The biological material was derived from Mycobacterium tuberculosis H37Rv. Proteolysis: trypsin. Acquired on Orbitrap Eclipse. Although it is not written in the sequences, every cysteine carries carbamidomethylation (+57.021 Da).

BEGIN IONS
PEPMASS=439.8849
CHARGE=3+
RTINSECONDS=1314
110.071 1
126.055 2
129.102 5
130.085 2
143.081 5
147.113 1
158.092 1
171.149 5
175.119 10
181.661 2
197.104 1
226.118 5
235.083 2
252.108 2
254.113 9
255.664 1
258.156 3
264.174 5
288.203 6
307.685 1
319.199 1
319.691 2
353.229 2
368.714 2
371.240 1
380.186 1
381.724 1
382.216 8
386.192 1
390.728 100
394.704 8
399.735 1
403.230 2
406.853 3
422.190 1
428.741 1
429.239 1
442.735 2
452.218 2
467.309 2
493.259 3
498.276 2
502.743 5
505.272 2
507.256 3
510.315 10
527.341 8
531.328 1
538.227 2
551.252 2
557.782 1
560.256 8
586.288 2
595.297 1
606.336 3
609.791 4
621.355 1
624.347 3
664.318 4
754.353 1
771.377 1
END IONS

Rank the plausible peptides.
VVDTDGSEPSRR
Conf.: 0.99

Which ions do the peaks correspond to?
y1 (175.119), y4++ (258.156), y7++ (394.704), y8++ (452.218), y9++ (502.743), y10++ (560.256), y11++ (609.791), y1-NH3 (158.092), y4-NH3 (498.276), y7-NH3 (771.377), y7-NH3++ (386.192), y10-H2O++ (551.252), a2 (171.149)

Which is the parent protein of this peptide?
Methyltransferase domain-containing protein (Rv3120, O05796), residues 182 to 193.